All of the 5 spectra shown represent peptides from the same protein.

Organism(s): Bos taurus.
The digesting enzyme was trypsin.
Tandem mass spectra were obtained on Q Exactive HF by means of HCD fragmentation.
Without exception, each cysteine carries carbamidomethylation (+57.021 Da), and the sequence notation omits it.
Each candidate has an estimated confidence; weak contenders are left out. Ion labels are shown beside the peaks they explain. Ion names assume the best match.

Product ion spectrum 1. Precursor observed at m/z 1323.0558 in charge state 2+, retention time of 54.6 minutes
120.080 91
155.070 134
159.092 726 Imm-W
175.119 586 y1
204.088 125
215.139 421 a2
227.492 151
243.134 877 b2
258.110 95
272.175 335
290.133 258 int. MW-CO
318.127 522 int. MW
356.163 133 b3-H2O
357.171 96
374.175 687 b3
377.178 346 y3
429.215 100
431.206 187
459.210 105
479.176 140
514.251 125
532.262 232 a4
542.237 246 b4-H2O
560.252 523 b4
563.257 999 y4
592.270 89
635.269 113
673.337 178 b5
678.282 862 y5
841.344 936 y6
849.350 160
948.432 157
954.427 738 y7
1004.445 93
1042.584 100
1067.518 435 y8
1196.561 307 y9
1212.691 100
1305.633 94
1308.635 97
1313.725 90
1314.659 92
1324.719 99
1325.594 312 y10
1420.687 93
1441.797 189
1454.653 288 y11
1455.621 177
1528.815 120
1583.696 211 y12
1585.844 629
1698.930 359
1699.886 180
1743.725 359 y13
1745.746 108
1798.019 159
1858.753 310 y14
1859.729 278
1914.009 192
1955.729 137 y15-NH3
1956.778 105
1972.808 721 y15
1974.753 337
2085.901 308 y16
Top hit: EIMWINDCEEEELLYDWSDR 0.99

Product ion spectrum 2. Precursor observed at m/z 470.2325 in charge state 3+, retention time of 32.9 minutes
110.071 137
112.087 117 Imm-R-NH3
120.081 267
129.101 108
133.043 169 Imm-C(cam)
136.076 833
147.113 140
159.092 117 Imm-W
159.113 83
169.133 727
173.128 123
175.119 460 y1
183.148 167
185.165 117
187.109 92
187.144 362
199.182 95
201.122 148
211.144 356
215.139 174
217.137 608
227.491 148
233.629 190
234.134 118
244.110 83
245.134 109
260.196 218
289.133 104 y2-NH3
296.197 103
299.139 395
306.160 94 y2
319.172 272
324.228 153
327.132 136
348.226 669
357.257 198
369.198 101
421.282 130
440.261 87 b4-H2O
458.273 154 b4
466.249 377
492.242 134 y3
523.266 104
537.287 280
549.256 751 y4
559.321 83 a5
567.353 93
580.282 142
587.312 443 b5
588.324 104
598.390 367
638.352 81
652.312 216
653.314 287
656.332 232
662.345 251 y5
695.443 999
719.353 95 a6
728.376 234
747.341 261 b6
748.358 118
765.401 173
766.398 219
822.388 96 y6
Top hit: RLTSECLGWMR 0.99

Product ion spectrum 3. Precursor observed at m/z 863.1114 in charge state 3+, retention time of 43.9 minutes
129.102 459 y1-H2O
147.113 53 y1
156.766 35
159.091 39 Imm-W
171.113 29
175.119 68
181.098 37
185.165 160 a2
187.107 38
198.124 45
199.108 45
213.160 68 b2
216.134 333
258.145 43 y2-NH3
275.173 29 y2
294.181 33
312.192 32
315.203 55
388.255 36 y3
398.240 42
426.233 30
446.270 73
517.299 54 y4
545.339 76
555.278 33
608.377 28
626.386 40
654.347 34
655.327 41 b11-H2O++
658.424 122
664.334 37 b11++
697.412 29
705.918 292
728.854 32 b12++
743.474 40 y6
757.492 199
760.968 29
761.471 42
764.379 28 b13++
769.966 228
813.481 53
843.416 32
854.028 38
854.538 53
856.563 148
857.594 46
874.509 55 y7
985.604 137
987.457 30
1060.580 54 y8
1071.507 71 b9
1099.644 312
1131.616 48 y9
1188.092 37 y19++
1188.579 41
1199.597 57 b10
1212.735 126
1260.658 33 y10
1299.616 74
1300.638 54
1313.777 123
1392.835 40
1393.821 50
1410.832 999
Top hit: VIETNRENDKQEAWMLIELQK 0.99

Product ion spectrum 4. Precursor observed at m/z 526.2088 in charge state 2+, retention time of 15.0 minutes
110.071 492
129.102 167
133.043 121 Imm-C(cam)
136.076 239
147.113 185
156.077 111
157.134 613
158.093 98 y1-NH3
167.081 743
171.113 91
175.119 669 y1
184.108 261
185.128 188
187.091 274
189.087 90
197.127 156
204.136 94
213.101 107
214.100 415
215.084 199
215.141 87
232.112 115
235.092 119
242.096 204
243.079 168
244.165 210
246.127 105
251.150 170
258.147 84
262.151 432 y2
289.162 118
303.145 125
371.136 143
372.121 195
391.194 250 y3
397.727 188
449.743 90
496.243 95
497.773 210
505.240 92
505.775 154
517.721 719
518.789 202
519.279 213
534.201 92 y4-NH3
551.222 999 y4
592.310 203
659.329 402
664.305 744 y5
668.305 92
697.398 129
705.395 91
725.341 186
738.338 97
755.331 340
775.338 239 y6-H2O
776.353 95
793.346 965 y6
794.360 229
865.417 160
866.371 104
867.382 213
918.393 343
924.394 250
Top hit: (-17.03)-QM(+15.99)ELCESR 0.90

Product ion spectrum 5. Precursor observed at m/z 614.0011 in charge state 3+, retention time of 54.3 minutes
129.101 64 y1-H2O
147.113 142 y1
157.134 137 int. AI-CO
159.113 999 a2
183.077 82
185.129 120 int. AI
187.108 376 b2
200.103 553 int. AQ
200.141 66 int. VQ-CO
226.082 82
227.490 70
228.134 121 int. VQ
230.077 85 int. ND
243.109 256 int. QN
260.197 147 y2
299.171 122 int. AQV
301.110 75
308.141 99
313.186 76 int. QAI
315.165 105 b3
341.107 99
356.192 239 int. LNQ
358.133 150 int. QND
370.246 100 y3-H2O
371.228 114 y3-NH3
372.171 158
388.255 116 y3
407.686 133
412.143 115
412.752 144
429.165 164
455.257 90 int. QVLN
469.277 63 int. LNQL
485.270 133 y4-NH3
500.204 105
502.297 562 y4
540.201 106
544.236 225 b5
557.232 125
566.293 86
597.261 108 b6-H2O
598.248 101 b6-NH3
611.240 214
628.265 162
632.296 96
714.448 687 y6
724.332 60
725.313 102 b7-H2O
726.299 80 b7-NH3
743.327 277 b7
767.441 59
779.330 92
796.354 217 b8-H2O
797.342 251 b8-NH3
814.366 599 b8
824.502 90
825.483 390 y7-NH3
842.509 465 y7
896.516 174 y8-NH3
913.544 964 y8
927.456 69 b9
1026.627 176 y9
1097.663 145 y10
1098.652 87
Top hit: SVQNDAQAIAQVLNQLK 0.99

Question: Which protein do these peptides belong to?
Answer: Desmoplakin (DSP, E1BKT9).